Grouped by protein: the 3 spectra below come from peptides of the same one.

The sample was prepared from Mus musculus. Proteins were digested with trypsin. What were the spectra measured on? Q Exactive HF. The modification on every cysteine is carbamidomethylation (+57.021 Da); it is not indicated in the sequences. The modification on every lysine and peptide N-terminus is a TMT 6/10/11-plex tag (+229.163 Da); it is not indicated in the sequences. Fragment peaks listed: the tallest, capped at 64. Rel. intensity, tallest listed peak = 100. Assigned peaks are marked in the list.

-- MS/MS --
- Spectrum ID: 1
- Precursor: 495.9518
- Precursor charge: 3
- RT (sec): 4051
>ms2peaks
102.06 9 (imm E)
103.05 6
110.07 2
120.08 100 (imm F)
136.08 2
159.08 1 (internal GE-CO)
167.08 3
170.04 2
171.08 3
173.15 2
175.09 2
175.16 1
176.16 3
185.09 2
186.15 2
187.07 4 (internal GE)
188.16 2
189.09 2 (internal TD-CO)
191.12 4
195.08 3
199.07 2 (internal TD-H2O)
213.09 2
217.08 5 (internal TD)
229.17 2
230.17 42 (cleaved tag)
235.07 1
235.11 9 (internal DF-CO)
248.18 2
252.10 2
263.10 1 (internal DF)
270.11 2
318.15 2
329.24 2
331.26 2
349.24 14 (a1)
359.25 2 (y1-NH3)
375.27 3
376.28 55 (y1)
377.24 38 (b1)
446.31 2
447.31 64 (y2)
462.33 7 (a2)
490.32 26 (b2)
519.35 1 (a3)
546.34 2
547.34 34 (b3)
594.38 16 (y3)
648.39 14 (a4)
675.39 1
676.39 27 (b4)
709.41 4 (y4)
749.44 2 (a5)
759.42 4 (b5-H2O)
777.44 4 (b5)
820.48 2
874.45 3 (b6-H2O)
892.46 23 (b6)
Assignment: FLGETDFAK, 0.99

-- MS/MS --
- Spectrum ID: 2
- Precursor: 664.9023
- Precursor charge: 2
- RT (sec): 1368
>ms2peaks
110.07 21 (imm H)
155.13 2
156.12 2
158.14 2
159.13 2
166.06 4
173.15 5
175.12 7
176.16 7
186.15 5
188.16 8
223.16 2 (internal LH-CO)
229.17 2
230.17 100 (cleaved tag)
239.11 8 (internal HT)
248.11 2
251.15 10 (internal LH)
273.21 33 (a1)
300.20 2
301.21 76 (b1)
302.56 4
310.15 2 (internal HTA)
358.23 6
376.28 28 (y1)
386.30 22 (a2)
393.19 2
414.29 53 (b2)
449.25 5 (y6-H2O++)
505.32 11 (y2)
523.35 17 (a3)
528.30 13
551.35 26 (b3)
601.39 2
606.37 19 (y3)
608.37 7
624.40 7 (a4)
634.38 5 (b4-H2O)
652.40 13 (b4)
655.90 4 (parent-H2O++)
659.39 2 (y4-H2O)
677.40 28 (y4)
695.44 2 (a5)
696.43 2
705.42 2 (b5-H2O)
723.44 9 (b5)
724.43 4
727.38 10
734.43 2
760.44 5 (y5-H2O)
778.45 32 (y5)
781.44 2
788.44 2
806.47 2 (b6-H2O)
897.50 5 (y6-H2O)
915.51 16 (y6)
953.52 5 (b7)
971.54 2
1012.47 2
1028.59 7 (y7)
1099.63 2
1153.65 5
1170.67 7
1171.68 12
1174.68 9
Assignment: ALHTATEK, 0.99

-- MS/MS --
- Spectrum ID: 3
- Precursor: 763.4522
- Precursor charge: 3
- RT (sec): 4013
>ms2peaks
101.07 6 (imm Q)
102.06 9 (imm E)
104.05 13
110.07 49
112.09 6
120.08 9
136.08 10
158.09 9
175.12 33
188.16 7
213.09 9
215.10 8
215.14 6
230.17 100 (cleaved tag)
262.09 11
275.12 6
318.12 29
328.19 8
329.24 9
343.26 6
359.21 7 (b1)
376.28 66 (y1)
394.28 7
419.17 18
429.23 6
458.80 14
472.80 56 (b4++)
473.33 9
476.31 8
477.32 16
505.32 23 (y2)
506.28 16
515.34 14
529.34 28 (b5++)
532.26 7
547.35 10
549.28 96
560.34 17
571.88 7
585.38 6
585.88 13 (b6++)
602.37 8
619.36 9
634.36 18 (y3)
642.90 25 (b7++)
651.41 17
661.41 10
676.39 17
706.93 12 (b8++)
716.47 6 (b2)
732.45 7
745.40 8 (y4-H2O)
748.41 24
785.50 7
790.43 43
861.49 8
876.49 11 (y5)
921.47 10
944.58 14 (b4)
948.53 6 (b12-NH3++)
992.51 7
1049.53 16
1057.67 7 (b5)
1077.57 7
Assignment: EKVELLNQLEEEK, 0.99

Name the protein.
CAP-Gly domain-containing linker protein 1 (Clip1, Q922J3).

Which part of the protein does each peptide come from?
FLGETDFAK (229-237), EKVELLNQLEEEK (422-434), ALHTATEK (543-550).

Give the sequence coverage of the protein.
Coverage: 30 of 1391 residues, 2%.